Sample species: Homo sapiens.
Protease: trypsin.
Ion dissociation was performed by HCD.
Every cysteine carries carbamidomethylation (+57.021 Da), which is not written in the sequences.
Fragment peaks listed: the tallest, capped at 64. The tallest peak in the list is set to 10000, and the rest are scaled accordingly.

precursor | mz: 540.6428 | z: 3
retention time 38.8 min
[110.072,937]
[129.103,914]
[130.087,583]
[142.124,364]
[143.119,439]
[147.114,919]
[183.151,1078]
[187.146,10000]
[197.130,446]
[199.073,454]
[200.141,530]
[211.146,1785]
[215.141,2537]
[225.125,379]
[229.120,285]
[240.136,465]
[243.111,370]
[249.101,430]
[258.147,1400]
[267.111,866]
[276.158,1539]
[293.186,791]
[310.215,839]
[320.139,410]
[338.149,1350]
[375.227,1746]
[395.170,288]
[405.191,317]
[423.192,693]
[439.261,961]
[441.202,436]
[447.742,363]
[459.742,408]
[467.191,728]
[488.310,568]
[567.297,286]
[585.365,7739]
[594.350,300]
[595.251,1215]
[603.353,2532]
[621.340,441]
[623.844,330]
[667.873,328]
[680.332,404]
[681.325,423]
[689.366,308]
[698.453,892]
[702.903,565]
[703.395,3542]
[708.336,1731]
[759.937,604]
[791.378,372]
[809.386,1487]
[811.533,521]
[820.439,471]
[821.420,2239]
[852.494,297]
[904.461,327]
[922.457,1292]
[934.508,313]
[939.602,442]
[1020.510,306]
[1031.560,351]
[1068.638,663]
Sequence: TLAEHQ(deam)QLIPLVEK [95%]; or TLAEHQQ(deam)LIPLVEK [5%]
The peaks do not settle the modification site.
Monoisotopic mass: 1618.8930 Da
Precursor error: +8.4 ppm
Cleavages seen: 13 of 13
Protein match: Ubiquitin carboxyl-terminal hydrolase isozyme L5 (UCHL5, Q9Y5K5)
Location: 302-315
Protein's organism: Homo sapiens
Order taken from the database: none
Fragment matches under the best match:
- immonium H, 110.072
- y(1)-H2O, 129.103
- y(1)-NH3, 130.087
- y(1), 147.114
- int(IP-CO), 183.151
- a(2), 187.146
- b(2)-H2O, 197.130
- int(IP), 211.146
- b(2), 215.141
- int(VE), 229.120
- int(EH-H2O), 249.101
- y(2)-H2O, 258.147
- int(EH), 267.111
- y(2), 276.158
- y(5)++, 293.186
- int(PLV), 310.215
- int(AEH-H2O), 320.139
- int(AEH), 338.149
- y(3), 375.227
- int(HQ(deam)Q), 395.170
- b(7)++, 405.191
- int(PLVE), 439.261
- int(AEHQ(deam)), 467.191
- y(4), 488.310
- y(5), 585.365
- y(10)-H2O++, 594.350
- y(10)++, 603.353
- y(11)++, 667.873
- b(6), 681.325
- y(6), 698.453
- y(12)++, 703.395
- y(13)++, 759.937
- b(7)-H2O, 791.378
- b(7), 809.386
- y(7), 811.533
- b(8)-H2O, 904.461
- y(8), 939.602
- y(9), 1068.638